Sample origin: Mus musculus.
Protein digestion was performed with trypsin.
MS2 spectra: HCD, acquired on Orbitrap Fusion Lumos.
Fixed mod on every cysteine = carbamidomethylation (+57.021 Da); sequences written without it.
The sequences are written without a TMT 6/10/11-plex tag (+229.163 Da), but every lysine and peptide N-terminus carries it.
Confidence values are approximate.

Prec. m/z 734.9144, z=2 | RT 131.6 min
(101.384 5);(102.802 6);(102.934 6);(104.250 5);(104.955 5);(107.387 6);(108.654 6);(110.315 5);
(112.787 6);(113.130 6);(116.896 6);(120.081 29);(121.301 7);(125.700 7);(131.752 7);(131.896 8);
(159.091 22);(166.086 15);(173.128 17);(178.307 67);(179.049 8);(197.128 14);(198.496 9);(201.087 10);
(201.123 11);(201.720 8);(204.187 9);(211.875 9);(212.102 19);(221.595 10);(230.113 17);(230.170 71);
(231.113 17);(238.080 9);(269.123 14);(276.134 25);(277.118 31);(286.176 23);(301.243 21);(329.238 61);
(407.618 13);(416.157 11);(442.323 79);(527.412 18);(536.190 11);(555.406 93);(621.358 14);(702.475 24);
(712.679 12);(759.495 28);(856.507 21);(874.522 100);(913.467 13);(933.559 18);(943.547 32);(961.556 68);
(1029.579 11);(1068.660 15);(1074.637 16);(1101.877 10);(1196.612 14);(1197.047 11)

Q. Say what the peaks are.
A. 166.09: y1, 329.24: b1, 442.32: b2, 555.41: b3, 702.48: b4, 759.50: b5, 874.52: b6, 961.56: b7, 1074.64: b8, 276.13: y2-H2O, 277.12: y2-NH3, 856.51: b6-H2O, 943.55: b7-H2O, 301.24: a1, 527.41: a3, 933.56: a7, 173.13: SI-CO internal, 201.12: SI internal, 212.10: TQ-H2O internal, 230.11: TQ internal, 120.08: imm. F, 230.17: cleaved tag

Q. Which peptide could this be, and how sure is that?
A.
#1 VLLFGDSITQF: near certain, 99%